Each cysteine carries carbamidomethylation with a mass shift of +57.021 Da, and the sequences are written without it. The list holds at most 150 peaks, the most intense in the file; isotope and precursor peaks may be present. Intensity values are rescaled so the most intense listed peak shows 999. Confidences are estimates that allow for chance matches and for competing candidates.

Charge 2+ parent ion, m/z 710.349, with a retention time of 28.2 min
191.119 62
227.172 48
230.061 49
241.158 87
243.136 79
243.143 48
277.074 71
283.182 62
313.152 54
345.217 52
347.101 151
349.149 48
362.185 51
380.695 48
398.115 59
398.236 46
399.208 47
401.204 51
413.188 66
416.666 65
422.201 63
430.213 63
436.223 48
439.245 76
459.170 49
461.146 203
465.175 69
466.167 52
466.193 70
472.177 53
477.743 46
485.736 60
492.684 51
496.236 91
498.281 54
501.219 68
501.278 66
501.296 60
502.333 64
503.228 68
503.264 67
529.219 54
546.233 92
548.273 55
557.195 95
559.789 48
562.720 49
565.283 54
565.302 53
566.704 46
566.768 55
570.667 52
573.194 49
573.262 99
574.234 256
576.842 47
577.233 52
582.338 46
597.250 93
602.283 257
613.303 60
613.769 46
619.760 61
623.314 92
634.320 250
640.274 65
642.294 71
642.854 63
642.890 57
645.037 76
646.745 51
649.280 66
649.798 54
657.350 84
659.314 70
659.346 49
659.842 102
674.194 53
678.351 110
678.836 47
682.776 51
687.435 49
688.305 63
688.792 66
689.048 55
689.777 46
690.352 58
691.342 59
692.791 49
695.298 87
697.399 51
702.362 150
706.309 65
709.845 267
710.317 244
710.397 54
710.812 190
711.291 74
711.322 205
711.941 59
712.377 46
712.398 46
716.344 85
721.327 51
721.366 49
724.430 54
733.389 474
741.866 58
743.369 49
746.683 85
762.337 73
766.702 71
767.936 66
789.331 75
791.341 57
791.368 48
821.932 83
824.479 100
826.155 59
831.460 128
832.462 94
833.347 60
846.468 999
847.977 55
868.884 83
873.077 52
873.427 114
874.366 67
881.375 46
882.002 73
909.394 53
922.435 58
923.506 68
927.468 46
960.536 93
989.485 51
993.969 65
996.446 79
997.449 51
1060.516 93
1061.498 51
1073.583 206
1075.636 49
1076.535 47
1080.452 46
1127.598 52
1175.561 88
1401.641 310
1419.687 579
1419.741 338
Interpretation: CDANIIVETASAR (prob. 0.90)
Modifications: only the fixed ones | Chemical formula: C57H98N18O22S | Matched intensity: 26% | Cleavages seen: 5 of 12 | From protein: Glutamate synthase [NADPH] large chain (gltB, P09831) | Residues: 645-657 | Taxon: Escherichia coli | Measured neutral mass: 1418.683 Da | Order not fixed by the main ion series: C1-A3, E8-R13
Peak assignments: 634.320 is y6; 733.389 is y7 +V; 846.468 is y8 +I; 1073.583 is y10 +NI; 347.101 is b3 +CDA; 461.146 is b4 +N; 574.234 is b5 +I; 716.344 is y7-NH3; 1127.598 is y11-NH3; 557.195 is b5-NH3; 546.233 is a5; 1419.687 is p; 401.204 is int VETA

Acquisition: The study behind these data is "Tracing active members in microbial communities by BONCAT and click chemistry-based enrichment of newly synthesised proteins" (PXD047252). Species listed for the study: Saccharomyces cerevisiae and Escherichia coli str. K-12 substr. W3110. Conditions of this sample: extract: newly synthesised protein eluate (amino acid-blocked streptavidin beads). The digesting enzyme was trypsin. Source instrument: Bruker Daltonics timsTOF series.